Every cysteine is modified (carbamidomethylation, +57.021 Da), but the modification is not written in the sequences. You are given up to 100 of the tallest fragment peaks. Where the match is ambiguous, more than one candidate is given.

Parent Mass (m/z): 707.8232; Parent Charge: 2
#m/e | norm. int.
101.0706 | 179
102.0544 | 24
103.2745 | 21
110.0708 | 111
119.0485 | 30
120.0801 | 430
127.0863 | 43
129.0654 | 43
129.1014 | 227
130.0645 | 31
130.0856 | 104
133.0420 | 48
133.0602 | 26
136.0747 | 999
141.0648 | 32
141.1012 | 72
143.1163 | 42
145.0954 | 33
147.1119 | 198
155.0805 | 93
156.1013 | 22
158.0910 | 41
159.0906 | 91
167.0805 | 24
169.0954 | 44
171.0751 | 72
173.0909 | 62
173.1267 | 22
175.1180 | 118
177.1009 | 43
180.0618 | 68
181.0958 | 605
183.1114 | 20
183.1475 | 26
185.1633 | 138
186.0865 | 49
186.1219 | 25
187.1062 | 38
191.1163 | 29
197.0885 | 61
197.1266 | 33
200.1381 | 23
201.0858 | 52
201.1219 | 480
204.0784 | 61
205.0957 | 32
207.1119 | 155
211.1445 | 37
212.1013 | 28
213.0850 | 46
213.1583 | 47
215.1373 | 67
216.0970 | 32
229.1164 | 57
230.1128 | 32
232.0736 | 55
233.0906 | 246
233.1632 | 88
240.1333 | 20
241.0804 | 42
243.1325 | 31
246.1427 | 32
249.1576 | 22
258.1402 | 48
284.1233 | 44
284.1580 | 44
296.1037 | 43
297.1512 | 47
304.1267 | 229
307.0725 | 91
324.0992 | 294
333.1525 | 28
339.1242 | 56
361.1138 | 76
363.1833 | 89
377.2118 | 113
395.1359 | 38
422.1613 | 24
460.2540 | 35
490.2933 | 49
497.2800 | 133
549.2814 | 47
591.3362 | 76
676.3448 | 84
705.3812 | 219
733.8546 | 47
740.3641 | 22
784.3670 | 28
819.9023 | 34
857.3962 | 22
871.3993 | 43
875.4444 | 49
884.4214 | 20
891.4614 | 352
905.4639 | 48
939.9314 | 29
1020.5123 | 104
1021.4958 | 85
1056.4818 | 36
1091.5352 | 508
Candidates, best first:
* YCAEWNTLTTR [high]
Modifications: only the fixed ones
Theoretical neutral mass: 1413.6347 Da
Mass error: -2.0 ppm
Explained intensity: 34%
Backbone bonds with an ion: 8 of 10
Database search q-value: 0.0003
Observed mass: 1413.632 Da
Explained peaks: 175.1180: y_1, 377.2118: y_3, 490.2933: y_4, 591.3362: y_5, 705.3812: y_6, 891.4614: y_7, 1020.5123: y_8, 1091.5352: y_9, 324.0992: b_2, 395.1359: b_3, 158.0910: y_1-NH3, 296.1037: a_2, 361.1138: int. CAE, 102.0544: immonium E, 133.0420: immonium C(cam), 136.0747: immonium Y, 159.0906: immonium W

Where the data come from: Protease for the digest: trypsin. Analysis was carried out on Q Exactive. Note that fragments of known charge are reported as if singly charged.